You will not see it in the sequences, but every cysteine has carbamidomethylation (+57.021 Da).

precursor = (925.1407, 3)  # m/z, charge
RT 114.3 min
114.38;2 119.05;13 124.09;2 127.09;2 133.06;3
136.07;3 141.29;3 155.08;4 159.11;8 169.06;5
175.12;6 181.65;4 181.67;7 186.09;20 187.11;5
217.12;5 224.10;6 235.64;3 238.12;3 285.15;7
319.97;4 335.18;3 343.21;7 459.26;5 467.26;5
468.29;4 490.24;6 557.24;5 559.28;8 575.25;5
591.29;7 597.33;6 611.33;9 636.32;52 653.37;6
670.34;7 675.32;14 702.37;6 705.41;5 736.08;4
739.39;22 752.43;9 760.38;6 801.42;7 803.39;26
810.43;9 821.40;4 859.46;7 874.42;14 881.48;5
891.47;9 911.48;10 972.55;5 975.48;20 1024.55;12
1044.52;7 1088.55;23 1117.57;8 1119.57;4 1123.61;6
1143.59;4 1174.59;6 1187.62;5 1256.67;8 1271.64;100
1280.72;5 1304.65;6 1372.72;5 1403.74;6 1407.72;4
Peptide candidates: {"SVMDAALLLDATTTVPGPEGEFVAAAAR": "90%"}
Mods: none
Elemental formula: C121H197N31O41S
Calculated mass: 2772.4004 Da
Precursor mass error: -0.0 ppm
Explained intensity: 37%
Bonds covered: 10 of 27
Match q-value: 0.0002
From protein: Putative amidase AmiB2 (amiB2, P9WQ97)
Position in protein: 220-247
Protein's organism: Mycobacterium tuberculosis
Measured neutral mass: 2772.400 Da
Fragment assignments:
- 159.11: a2
- 175.12: y1
- 187.11: b2
- 459.26: y5
- 557.24: b6-H2O
- 559.28: y11²⁺
- 575.25: b6
- 636.32: y13²⁺
- 670.34: b7-H2O
- 705.41: y7
- 801.42: b8
- 891.47: y9
- 1117.57: y11
- 1174.59: y12
- 1271.64: y13
Further peaks fit a co-eluting peptide: ANVPASLVEYVIM[+15.9949]GQVLTAGAGQM[+15.9949]PAR, charge 3, m/z 925.81; its peaks: b2 186.09, b3 285.15, y3 343.21, y4 490.24, y6 675.32, b8 752.43, y8 803.39, y9 874.42, b9 881.48, y11 1088.55, y12 1187.62

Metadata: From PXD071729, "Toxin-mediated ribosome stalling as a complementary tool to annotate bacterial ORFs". Taxon: Mycobacterium tuberculosis H37Rv. Cleaved with trypsin. Instrument for these spectra: Orbitrap Eclipse.